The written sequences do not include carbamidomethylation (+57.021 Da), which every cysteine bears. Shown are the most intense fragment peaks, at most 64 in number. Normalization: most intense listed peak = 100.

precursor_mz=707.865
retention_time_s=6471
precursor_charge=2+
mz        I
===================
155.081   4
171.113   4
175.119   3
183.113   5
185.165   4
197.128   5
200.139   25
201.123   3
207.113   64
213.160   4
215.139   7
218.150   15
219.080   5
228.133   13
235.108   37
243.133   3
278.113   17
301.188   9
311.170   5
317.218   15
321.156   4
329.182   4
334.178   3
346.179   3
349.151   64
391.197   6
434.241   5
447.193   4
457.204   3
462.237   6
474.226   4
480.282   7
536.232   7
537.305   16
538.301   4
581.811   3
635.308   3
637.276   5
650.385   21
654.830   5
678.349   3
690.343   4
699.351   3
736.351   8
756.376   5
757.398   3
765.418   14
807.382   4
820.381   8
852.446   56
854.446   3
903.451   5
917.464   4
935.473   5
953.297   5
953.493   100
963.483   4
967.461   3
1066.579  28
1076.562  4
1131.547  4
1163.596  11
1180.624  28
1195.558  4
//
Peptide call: AYNLTSDLGYVAK
Estimated confidence: 0.99
Formula: C64H99N15O21 | Calculated monoisotopic mass: 1413.7140 Da | Matched intensity: 79% | Bonds covered: 10 of 12 | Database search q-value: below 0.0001 | Source protein: Probable DNA ligase (lig, O67398) | Location: 190-202 | Order not fixed by the main ion series: A1-Y2, A12-K13
Annotated peaks: {"171.113": "internal LG", "197.128": "internal LT-H2O", "200.139": "y2-H2O", "201.123": "y2-NH3", "207.113": "a2", "215.139": "internal LT", "218.150": "y2", "228.133": "internal NL", "235.108": "b2", "278.113": "internal YN", "311.170": "internal NLT-H2O", "317.218": "y3", "321.156": "a3", "329.182": "internal NLT", "334.178": "internal LGY", "349.151": "b3", "391.197": "internal YNL", "434.241": "a4", "462.237": "b4", "480.282": "y4", "537.305": "y5", "581.811": "y11-H2O(2+)", "650.385": "y6", "699.351": "prec-NH3(2+)", "765.418": "y7", "852.446": "y8", "953.493": "y9", "1066.579": "y10", "1163.596": "y11-NH3", "1180.624": "y11"}

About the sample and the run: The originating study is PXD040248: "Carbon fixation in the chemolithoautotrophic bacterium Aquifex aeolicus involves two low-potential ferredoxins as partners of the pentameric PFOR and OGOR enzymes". Organism of origin: Aquifex aeolicus. Sample conditions: strain: VF5; material: cells; medium: SME mineral medium with thiosulfate under H2/CO2; time: late exponential phase; extract: total protein extract (5% SDS), S-Trap digestion. Enzyme used for proteolysis: trypsin. Acquisition: HCD on Q Exactive.